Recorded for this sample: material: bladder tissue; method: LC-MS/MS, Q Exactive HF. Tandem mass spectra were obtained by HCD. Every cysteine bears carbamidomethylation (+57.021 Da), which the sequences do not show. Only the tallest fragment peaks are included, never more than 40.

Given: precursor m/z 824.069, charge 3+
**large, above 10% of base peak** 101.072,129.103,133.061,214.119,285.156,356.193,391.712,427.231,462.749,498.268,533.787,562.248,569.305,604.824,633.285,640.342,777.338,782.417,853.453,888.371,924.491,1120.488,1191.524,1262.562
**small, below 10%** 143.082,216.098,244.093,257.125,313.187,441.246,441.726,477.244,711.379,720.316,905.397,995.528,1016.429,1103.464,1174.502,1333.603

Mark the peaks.
- 133.06: y1+ +N
- 562.25: y5+
- 633.29: y6+ +A
- 720.32: y7+ +S
- 777.34: y8+ +G
- 905.40: y9+ +Q
- 1120.49: y11+ +SQ
- 1191.52: y12+ +A
- 1262.56: y13+ +A
- 1333.60: y14+ +A
- 313.19: b3+ +LAQ
- 441.25: b4+ +Q
- 569.31: b5+ +Q
- 640.34: b6+ +A
- 711.38: b7+ +A
- 782.42: b8+ +A
- 853.45: b9+ +A
- 924.49: b10+ +A
- 995.53: b11+ +A
- 244.09: y2-H2O+
- 888.37: y9-NH3+
- 1016.43: y10-NH3+
- 1103.46: y11-NH3+
- 1174.50: y12-NH3+
- 143.08: int. AA
- 214.12: int. AAA
- 216.10: int. SQ
- 257.13: int. QQ
- 285.16: int. AAAA
- 101.07: imm(Q)

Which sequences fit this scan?
LAQQQAAAAAAAAAAASQQGSAKN[+0.9840]GEN, confident, 98%

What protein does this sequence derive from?
F-box-like/WD repeat-containing protein TBL1XR1 (TBL1XR1, Q9BZK7), residues 103 to 129.

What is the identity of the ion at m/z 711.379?
Ion: b7+. m/z: 711.379. Corresponds to the first 7 residues (LAQQQAA), charge 1+.

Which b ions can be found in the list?
b3, b4, b5, b6, b7, b8, b9, b10 and b11.